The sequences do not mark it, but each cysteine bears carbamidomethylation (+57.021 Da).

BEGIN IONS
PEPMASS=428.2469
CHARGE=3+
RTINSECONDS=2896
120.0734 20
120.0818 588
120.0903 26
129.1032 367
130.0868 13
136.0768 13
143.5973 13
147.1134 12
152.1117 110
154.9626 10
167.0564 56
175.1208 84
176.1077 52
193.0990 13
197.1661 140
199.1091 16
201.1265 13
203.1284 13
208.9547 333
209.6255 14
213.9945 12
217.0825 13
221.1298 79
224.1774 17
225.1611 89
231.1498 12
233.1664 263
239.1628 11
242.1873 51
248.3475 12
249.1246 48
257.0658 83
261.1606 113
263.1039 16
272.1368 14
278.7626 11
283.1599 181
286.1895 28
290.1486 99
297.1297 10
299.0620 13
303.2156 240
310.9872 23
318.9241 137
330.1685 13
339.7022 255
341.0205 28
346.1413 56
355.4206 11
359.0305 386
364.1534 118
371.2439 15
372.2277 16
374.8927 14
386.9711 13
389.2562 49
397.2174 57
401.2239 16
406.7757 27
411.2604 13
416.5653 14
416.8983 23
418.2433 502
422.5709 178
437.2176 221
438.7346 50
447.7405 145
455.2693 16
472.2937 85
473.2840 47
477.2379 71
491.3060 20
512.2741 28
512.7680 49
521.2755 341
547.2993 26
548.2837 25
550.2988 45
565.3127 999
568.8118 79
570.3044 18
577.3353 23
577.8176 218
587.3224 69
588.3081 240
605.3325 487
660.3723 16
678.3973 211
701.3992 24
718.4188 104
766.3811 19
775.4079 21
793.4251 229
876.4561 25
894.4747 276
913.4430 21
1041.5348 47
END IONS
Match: KLFTDLFDRK (very high)
Calculated mass: 1281.7081 Da
Mass error: +8.4 ppm
Intensity explained: 76%
Backbone bonds with an ion: 9 of 9
Source protein: Casein kinase I isoform gamma-3 (CSNK1G3, Q9Y6M4)
Location: 306-315
Species: Homo sapiens
Precursor neutral mass: 1281.719 Da
Order not shown by the fragments: none
Marked peaks: 120.0818 (immonium F), 129.1032 (y1-H2O), 130.0868 (y1-NH3), 143.5973 (y2-NH3²⁺), 147.1134 (y1), 152.1117 (y2²⁺), 209.6255 (y3²⁺), 217.0825 (TD internal), 221.1298 (FT-CO internal), 224.1774 (b2-H2O), 225.1611 (b2-NH3), 233.1664 (LF-CO internal), 242.1873 (b2), 249.1246 (FT internal), 261.1606 (LF internal), 263.1039 (FD internal), 272.1368 (DR internal), 283.1599 (y4²⁺), 286.1895 (y2-NH3), 303.2156 (y2), 330.1685 (TDL internal), 339.7022 (y5²⁺), 346.1413 (FTD-H2O internal), 364.1534 (FTD internal), 371.2439 (b3-H2O), 372.2277 (b3-NH3), 389.2562 (b3), 397.2174 (y6²⁺), 418.2433 (y3), 422.5709 (precursor-NH3³⁺), 438.7346 (y7-H2O²⁺), 447.7405 (y7²⁺), 472.2937 (b4-H2O), 477.2379 (LFTD internal), 512.2741 (y8-H2O²⁺), 521.2755 (y8²⁺), 547.2993 (y4-H2O), 548.2837 (y4-NH3), 565.3127 (y4), 568.8118 (b9²⁺), 577.3353 (a5), 577.8176 (y9²⁺), 587.3224 (b5-H2O), 588.3081 (b5-NH3), 605.3325 (b5), 678.3973 (y5), 718.4188 (b6), 775.4079 (y6-H2O), 793.4251 (y6), 876.4561 (y7-H2O), 894.4747 (y7), 1041.5348 (y8)

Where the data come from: The origin of the sample is Homo sapiens. Proteolysis was carried out with trypsin. The fragments were produced by HCD.